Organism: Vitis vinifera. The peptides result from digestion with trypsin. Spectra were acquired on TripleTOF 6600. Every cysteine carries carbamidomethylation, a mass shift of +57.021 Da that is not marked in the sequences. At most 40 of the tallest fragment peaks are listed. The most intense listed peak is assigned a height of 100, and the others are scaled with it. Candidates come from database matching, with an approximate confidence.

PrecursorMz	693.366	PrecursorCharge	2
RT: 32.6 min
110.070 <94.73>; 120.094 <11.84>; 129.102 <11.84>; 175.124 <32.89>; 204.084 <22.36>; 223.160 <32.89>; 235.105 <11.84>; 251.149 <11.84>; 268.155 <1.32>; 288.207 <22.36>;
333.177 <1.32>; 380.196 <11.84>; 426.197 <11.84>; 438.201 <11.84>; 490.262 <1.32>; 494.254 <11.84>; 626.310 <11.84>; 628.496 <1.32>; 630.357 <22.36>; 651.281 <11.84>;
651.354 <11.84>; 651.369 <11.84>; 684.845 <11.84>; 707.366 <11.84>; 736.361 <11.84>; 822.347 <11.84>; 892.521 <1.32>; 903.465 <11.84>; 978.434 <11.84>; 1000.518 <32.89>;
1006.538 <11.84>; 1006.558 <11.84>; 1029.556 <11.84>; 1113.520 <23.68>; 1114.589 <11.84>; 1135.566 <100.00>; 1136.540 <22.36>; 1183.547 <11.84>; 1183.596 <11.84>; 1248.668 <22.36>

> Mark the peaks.
y1: 175.124
y2: 288.207
y5: 651.354
y7: 892.521
y8: 1006.538
y9: 1135.566
y10: 1248.668
b2: 251.149
b3: 380.196
b4: 494.254
a2: 223.160
precursor-NH3^2+: 684.845
int. YA: 235.105
imm H: 110.070

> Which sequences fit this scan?
HLENQIYAEIR, probability 0.99

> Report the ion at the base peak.
m/z 1135.566 is identified as y9, representing the last 9 residues (ENQIYAEIR), charge 1+.